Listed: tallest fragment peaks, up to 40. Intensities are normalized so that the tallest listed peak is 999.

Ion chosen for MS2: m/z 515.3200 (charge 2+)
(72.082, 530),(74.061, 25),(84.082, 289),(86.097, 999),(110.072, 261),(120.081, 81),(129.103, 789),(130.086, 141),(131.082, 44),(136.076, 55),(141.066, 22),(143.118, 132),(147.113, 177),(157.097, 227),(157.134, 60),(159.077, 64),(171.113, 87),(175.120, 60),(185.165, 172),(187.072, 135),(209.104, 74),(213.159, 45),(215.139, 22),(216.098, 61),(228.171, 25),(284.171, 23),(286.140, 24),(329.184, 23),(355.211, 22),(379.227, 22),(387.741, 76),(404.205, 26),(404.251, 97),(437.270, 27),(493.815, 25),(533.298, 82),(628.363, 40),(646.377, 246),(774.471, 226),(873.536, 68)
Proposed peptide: [Carbamyl]-LVKLESGLK, 0.99
Modified residues: carbamylation on the N-terminus
Molecular formula: C46H84N12O14
Theoretical neutral mass: 1028.6230 Da
Mass error: +2.4 ppm
Share of listed intensity explained: 76%
Bonds covered: 6 of 8
Protein: Hydroxyacylglutathione hydrolase, mitochondrial (HAGH, Q16775)
Stretches of unproven order: S6-L8
Identified fragments:
(72.082, 530) Imm-V,(74.061, 25) ?,(84.082, 289) Imm-K-NH3,(86.097, 999) Imm-L/I,(110.072, 261) ?,(120.081, 81) ?,(129.103, 789) a1,(130.086, 141) y1-NH3,(131.082, 44) ?,(136.076, 55) ?,(141.066, 22) ?,(143.118, 132) GL-CO internal,(147.113, 177) y1,(157.097, 227) b1,(157.134, 60) ?,(159.077, 64) ?,(171.113, 87) GL internal,(175.120, 60) ?,(185.165, 172) ?,(187.072, 135) ?,(209.104, 74) ?,(213.159, 45) ?,(215.139, 22) ?,(216.098, 61) ?,(228.171, 25) a2,(284.171, 23) ?,(286.140, 24) ?,(329.184, 23) ?,(355.211, 22) ?,(379.227, 22) y7-NH3(2+),(387.741, 76) y7(2+),(404.205, 26) ?,(404.251, 97) y4,(437.270, 27) y8(2+),(493.815, 25) ?,(533.298, 82) y5,(628.363, 40) y6-H2O,(646.377, 246) y6,(774.471, 226) y7,(873.536, 68) y8

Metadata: This sample is of Homo sapiens origin. The sample: material: lung tissue; clinical group: adjacent non-tumor lung; method: label-free LC-MS/MS, Q Exactive, basic reversed-phase fractionation; fraction: bRPLC fraction 07. Enzyme used for proteolysis: trypsin. Fragmentation = HCD.